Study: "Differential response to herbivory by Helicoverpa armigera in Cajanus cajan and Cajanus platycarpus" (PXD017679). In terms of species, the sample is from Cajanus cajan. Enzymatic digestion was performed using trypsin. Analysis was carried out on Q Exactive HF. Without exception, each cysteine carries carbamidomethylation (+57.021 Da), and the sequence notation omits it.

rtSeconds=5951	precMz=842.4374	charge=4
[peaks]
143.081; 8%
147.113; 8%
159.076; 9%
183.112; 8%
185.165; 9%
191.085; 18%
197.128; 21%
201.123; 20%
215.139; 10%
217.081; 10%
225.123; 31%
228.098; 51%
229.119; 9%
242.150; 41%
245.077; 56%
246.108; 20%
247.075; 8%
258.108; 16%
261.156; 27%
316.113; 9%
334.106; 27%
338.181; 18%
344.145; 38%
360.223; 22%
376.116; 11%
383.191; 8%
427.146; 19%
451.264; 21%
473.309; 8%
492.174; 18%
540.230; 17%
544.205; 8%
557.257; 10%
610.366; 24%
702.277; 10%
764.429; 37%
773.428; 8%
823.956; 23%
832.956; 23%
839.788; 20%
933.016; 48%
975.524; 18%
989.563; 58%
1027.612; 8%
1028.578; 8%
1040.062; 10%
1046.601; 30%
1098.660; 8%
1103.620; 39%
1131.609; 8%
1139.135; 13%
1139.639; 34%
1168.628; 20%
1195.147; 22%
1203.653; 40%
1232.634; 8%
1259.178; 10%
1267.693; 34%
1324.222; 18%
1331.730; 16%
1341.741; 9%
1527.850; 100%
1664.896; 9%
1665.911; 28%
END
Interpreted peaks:
147.113: y1
261.156: y2
360.223: y3
473.309: y4
610.366: y5
773.428: y6
975.524: y8
1103.620: y9
1331.730: y11
1527.850: y13
764.429: y13++
1664.896: y14
832.956: y14++
933.016: y16++
989.563: y17++
1139.135: y20++
1203.653: y21++
1267.693: y22++
1324.222: y23++
159.076: b2
246.108: b3
492.174: b5
823.956: y14-H2O++
1195.147: y21-NH3++
1259.178: y22-NH3++
228.098: b3-H2O
702.277: b7-H2O
183.112: int. IS-H2O
197.128: int. PV
201.123: int. IS
217.081: int. DE-CO
229.119: int. EV
242.150: int. LQ
245.077: int. DE
247.075: int. MD
258.108: int. QE
316.113: int. EAD
334.106: int. SMD
338.181: int. SLH
344.145: int. DEV
376.116: int. MDE
451.264: int. ISLH
Rank 1: ASSMDEVLQEADIISLHPVLDKTTYHLVNK
Confidence: secure
Modified residues: none | Molecular formula: C148H240N38O49S | Theoretical neutral mass: 3365.7177 Da | Bond coverage: 20 of 29 | Source protein: glycerate dehydrogenase (KK1_008367, A0A151TQ93) | Neutral mass: 3365.720 Da | Order not fixed by the main ion series: A1-S2, M4-D5, E6-V7, A11-I13, S15-L16, P18-V19, L20-D21